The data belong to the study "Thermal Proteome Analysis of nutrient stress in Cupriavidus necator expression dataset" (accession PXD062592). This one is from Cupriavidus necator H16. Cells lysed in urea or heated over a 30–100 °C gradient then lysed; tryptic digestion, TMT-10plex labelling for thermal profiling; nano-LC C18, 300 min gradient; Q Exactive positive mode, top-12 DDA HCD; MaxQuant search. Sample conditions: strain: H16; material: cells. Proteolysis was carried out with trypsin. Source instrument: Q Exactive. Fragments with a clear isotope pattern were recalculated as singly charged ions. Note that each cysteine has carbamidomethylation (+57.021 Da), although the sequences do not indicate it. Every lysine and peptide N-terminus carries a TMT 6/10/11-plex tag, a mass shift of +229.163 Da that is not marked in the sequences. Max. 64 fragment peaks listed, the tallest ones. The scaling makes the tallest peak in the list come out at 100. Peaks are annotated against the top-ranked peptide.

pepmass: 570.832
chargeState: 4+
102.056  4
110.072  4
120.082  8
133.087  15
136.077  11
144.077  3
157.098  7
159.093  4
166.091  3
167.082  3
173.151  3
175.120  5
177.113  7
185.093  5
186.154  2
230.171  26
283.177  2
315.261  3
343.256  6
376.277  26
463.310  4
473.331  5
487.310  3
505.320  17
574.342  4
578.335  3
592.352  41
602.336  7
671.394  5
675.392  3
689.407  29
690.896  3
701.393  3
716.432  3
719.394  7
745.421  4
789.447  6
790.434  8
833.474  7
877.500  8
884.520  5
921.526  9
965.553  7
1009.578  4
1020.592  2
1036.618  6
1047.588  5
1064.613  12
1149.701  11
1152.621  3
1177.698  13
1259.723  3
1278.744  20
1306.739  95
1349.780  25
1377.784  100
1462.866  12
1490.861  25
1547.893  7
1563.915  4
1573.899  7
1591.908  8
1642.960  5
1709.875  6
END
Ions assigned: 376.277 y(1) +K, 505.320 y(2) +E, 592.352 y(3) +S, 689.407 y(4) +P, 343.256 b(1) +I, 1064.613 b(7), 1177.698 b(8) +I, 1306.739 b(9) +E, 1377.784 b(10) +A, 1490.861 b(11) +L, 1591.908 b(12) +T, 487.310 y(2)-H2O, 574.342 y(3)-H2O, 671.394 y(4)-H2O, 716.432 b(4)-NH3, 884.520 b(6)-NH3, 1047.588 b(7)-NH3, 1573.899 b(12)-H2O, 315.261 a(1), 1036.618 a(7), 1149.701 a(8), 1278.744 a(9), 1349.780 a(10), 1462.866 a(11), 1563.915 a(12), 157.098 int(PS-CO), 167.082 int(PS-H2O), 185.093 int(PS), 102.056 Imm-E, 120.082 Imm-F, 136.077 Imm-Y, 230.171 tag ion
Matches:
1. IFSRPAYIEALTPSEK: 99%
Mods: only the fixed ones
Elemental formula: C100[13C]8H172N22[15N]2O29
Calculated monoisotopic mass: 2279.2931 Da
Cleavages seen: 10 of 15